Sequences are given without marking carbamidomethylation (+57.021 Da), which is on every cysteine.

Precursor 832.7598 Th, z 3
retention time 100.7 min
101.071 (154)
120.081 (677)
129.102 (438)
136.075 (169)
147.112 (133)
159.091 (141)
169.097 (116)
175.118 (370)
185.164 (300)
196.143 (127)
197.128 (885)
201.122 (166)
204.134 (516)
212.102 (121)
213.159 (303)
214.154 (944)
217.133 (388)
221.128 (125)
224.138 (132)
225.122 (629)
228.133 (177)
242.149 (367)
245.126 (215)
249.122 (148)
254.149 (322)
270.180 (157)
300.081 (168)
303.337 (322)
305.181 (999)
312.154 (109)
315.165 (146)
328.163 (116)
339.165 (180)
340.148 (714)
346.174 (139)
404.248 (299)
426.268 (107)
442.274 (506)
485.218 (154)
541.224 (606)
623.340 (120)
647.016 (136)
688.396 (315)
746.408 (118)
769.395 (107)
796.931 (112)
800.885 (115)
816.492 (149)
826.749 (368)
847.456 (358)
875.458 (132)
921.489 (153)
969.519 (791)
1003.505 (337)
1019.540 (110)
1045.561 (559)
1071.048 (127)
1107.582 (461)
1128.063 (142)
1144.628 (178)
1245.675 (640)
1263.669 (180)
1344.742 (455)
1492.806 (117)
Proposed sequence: QLDSDPFTTFVTVNDKGQVVTGK
Match probability: 99%
Mods: none
Molecular formula: C110H174N28O38
Monoisotopic mass: 2495.2544 Da
Mass error: +1.3 ppm
Share of listed intensity explained: 67%
Backbone bonds with an ion: 15 of 22
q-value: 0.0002
Measured neutral mass: 2495.258 Da
Residues the ladder does not order: Q1-L2, D3-D5, P6-F7, N14-D15, G17-V19
Identified fragments: a1 = 101.071 | F immonium = 120.081 | y1-H2O = 129.102 | y1 = 147.112 | VT internal = 201.122 | y2 = 204.134 | a2 = 214.154 | PF-CO internal = 217.133 | FT-CO internal = 221.128 | b2-H2O = 224.138 | b2-NH3 = 225.122 | QV internal = 228.133 | b2 = 242.149 | PF internal = 245.126 | FT internal = 249.122 | y3 = 305.181 | TVN internal = 315.165 | PFT-H2O internal = 328.163 | b3-H2O = 339.165 | b3-NH3 = 340.148 | PFT internal = 346.174 | y4 = 404.248 | b5-H2O = 541.224 | y12²⁺ = 623.340 | y7 = 688.396 | y14²⁺ = 746.408 | y15²⁺ = 796.931 | y8 = 816.492 | parent-H2O³⁺ = 826.749 | y16²⁺ = 847.456 | y18²⁺ = 969.519 | y10 = 1045.561 | y21²⁺ = 1128.063 | y11 = 1144.628 | y12 = 1245.675 | y13 = 1344.742

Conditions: Proteins were proteolysed with trypsin. Spectrometer: Q Exactive HF.